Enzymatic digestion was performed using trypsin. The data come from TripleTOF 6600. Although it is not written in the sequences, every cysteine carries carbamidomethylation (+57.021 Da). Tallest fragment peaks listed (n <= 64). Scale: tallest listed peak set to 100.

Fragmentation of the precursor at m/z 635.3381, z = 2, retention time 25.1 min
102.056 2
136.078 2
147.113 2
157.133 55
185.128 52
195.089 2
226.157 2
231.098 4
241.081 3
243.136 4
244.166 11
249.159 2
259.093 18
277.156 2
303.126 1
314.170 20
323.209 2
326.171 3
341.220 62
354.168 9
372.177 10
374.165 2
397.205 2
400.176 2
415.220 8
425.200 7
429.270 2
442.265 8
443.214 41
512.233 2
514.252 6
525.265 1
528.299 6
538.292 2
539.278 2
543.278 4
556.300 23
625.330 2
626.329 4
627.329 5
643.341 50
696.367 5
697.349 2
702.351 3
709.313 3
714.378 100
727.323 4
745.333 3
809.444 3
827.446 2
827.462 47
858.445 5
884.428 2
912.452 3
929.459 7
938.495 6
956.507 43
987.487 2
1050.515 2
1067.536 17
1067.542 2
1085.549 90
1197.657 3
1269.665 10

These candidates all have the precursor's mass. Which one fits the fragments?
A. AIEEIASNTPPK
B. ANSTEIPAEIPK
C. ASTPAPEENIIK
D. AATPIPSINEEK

A (AIEEIASNTPPK). Number of matched b and y ions: 15 for A, 3 for B, 3 for C and 1 for D.

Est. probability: 99%
Matched peaks:
ion	m/z
y1	147.113
y2	244.166
y3	341.220
y4	442.265
y6	643.341
y8	827.462
y9	956.507
y10	1085.549
y10 2+	543.278
b2	185.128
b3	314.170
b4	443.214
b5	556.300
b6	627.329
b9	929.459
y2-H2O	226.157
y3-H2O	323.209
y5-NH3	539.278
y6-H2O	625.330
y7-NH3	697.349
y8-H2O	809.444
y9-H2O	938.495
y10-H2O	1067.536
b4-H2O	425.200
b5-H2O	538.292
a2	157.133
a4	415.220
prec-H2O 2+	626.329
prec	1269.665
internal EE-CO	231.098
internal EE-H2O	241.081
internal IE	243.136
internal EE	259.093
internal IEE-H2O	354.168
internal IEE	372.177
internal ASNT	374.165
imm E	102.056